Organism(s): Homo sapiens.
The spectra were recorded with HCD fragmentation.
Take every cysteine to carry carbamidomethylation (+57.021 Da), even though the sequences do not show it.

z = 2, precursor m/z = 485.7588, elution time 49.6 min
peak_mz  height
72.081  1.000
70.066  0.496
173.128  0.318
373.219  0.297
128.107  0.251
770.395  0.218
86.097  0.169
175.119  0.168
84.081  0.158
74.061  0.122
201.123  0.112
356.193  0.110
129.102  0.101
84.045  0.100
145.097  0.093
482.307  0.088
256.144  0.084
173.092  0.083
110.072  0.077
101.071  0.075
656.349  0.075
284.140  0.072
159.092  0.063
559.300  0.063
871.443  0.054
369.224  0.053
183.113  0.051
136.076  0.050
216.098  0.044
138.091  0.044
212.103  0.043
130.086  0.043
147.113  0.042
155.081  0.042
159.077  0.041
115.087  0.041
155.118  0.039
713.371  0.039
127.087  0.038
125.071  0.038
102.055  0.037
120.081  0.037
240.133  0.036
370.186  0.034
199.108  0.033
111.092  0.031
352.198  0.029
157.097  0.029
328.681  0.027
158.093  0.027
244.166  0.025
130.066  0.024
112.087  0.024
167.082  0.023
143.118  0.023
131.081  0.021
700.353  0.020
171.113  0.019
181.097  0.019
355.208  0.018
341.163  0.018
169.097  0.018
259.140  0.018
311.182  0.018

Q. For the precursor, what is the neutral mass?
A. It comes to 969.503 Da, via (m/z − 1.00728) × 2.

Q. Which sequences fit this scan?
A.
- VTGGPWPTR - confident

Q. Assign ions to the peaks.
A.
- Imm-P, 70.066
- Imm-V, 72.081
- Imm-T, 74.061
- Imm-R-NH3, 112.087
- internal GP-CO, 127.087
- internal TG-CO, 131.081
- internal GP, 155.081
- y1-NH3, 158.093
- internal TG, 159.077
- Imm-W, 159.092
- internal PT-CO, 171.113
- a2, 173.128
- y1, 175.119
- internal PT-H2O, 181.097
- b2-H2O, 183.113
- internal PT, 199.108
- b2, 201.123
- internal GGP, 212.103
- internal TGG, 216.098
- b3-H2O, 240.133
- internal PW-CO, 256.144
- y2-NH3, 259.140
- internal PW, 284.140
- y5(2+), 328.681
- internal GPW, 341.163
- y3-H2O, 355.208
- y3-NH3, 356.193
- y3, 373.219
- y4, 559.300
- y5, 656.349
- y6, 713.371
- y7, 770.395
- y8, 871.443

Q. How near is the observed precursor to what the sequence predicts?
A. Compared with the calculated m/z (485.7589), the error amounts to -0.2 ppm.